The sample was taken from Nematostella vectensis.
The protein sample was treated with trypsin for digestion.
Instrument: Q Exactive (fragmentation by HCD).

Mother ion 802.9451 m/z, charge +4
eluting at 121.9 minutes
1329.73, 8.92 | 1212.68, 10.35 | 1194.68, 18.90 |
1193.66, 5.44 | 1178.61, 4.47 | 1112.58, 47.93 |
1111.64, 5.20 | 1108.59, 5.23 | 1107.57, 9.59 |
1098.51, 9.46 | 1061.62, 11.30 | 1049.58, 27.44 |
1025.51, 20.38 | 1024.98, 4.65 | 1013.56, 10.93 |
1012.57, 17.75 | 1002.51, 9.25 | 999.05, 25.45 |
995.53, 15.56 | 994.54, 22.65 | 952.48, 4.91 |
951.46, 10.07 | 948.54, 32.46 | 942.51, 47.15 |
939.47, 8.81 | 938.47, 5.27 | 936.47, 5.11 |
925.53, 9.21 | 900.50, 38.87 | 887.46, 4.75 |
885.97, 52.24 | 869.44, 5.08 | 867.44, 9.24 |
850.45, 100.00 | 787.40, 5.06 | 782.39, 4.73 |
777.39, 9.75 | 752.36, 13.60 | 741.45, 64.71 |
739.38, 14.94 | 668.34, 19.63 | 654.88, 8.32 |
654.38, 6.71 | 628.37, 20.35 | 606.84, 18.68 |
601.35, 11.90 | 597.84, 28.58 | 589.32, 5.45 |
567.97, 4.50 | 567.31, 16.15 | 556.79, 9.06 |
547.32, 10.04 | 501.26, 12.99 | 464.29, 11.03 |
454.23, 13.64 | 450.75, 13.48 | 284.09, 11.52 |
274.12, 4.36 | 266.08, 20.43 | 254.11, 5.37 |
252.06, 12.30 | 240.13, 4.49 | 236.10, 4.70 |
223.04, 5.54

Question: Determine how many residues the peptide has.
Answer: Residues: 29.

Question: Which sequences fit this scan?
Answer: KGELSILPSSVTLLAPC[Carbamidomethyl]LHMLPHLHFGLK
Match confidence: confident, 99%

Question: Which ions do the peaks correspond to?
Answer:
  850.45 y14(2+)
  741.45 b7
  885.97 y15(2+)
  942.51 y16(2+)
  948.54 y8
  597.84 b12-18(2+)
  1049.58 y18(2+)
  999.05 y17(2+)
  994.54 b10-18
  628.37 b6
  1194.68 b12-18
  606.84 b12(2+)
  1012.57 b10
  567.31 y14(3+)
  995.53 b10-17
  752.36 internal PC[Carbamidomethyl]LHML
  601.35 y5
  1061.62 y9
  464.29 y4
  1212.68 b12
  547.32 b11-18(2+)
  925.53 b9
  1329.73 y11
  654.88 b13-17(2+)
  654.38 b13-18(2+)
  1111.64 b11
  274.12 internal C[Carbamidomethyl]L